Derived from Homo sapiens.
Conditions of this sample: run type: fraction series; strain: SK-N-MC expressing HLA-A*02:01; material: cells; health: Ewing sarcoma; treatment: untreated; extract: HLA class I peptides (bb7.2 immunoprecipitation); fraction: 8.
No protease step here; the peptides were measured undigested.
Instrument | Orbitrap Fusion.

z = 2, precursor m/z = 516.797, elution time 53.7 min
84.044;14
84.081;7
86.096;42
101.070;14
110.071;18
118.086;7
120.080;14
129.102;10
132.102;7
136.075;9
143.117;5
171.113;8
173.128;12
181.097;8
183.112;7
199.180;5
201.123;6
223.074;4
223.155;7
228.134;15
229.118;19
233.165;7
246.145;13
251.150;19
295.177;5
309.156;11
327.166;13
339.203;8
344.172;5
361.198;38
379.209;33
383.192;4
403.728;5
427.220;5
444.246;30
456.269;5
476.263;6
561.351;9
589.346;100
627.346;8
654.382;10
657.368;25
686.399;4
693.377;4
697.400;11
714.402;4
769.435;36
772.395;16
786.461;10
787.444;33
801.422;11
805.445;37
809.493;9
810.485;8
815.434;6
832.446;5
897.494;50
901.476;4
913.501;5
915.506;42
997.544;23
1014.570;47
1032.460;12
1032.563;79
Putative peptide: HLQPLPTQV (99%)
PTMs: none | Formula: C47H77N13O13 | Bond coverage: 7 of 8 | Protein match: ETS-related transcription factor Elf-4 (ELF4, Q99607) | Residues: 575-583 | Taxon: Homo sapiens | Neutral mass: 1031.579 Da | Residues whose order the peaks leave open: H1-L2
Fragment annotation:
84.044,Q-NH3 immonium
86.096,L/I immonium
101.070,Q immonium
110.071,H immonium
118.086,y1
223.155,a2
228.134,y2-H2O
229.118,y2-NH3
246.145,y2
251.150,b2
295.177,b5++
309.156,int(PTQ-H2O)
327.166,int(PTQ)
339.203,int(LQP)
361.198,b3-H2O
379.209,b3
427.220,y4-NH3
444.246,y4
476.263,b4
561.351,a5
589.346,b5
654.382,y6
686.399,b6
769.435,b7-H2O
787.444,b7
897.494,b8-H2O
915.506,b8